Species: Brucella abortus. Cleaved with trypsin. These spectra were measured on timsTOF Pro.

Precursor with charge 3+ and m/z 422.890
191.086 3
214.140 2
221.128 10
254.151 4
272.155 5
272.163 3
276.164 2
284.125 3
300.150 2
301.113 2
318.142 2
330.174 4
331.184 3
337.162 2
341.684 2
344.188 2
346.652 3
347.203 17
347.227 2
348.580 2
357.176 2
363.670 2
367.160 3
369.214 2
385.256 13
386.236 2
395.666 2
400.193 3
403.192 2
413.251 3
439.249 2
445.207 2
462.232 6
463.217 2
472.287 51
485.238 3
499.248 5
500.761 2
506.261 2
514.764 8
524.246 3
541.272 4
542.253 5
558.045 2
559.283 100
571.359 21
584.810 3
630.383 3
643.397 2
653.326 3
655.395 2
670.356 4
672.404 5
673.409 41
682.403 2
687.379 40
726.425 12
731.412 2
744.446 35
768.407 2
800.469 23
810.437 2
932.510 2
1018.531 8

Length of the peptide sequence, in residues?
The peptide has 11 residues.

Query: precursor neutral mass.
With 1.00728 as the proton mass, (m/z − 1.00728) × 3 = 1265.648 Da.

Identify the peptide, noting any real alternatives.
1. TFSMIKPDATR 0.99

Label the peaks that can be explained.
  276.164 y2
  347.203 y3
  462.232 y4
  559.283 y5
  687.379 y6
  344.188 y6++
  800.469 y7
  1018.531 y9
  330.174 y3-NH3
  445.207 y4-NH3
  541.272 y5-H2O
  542.253 y5-NH3
  670.356 y6-NH3
  500.761 y9-H2O++
  318.142 b3-H2O
  221.128 a2
  284.125 internal PDA
Likely co-fragmented peptide: VATVSLPR (2+), giving b3 272.163, y3 385.256, y4 472.287, y5 571.359, y6 672.404